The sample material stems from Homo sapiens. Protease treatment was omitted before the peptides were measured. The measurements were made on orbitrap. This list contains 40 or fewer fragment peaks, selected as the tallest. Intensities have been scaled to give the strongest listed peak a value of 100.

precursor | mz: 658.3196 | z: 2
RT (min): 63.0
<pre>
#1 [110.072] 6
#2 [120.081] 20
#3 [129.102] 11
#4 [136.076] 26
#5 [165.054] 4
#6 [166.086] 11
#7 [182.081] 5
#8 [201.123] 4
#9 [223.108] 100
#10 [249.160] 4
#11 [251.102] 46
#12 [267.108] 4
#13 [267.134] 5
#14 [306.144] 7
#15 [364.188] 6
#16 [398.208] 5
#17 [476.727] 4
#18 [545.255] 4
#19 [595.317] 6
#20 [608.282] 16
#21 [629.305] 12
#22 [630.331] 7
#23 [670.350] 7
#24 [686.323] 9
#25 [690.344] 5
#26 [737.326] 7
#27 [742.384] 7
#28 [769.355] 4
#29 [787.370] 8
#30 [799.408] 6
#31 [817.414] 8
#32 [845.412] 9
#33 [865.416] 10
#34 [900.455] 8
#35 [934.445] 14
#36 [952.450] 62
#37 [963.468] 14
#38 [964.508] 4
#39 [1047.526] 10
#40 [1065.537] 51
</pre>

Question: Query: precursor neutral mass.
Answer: M = (m/z − 1.00728) × 2 = 1314.625 Da.

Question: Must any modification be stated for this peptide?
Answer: No.

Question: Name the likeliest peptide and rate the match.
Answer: SYISKEHFGTF (0.99)

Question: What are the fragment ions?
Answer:
- imm(H), 110.072
- imm(F), 120.081
- imm(Y), 136.076
- y1, 166.086
- int(IS), 201.123
- a2, 223.108
- b2, 251.102
- int(EH), 267.108
- y2, 267.134
- y3-H2O, 306.144
- b3, 364.188
- y8(2+), 476.727
- y5, 608.282
- b6-H2O, 690.344
- y6, 737.326
- b7, 845.412
- y7, 865.416
- y8-H2O, 934.445
- y8, 952.450
- y9-H2O, 1047.526
- y9, 1065.537

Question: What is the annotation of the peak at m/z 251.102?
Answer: At m/z 251.102: b2, corresponding to the first 2 residues (SY), charge 1+.

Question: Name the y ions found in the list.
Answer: y1, y2, y5, y6, y7, y8 and y9.

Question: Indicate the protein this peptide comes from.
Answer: Small subunit processome component 20 homolog (UTP20, O75691), residues 282 to 292.

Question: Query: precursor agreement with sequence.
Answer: The m/z calculates to 658.3195, so the error is +0.1 ppm.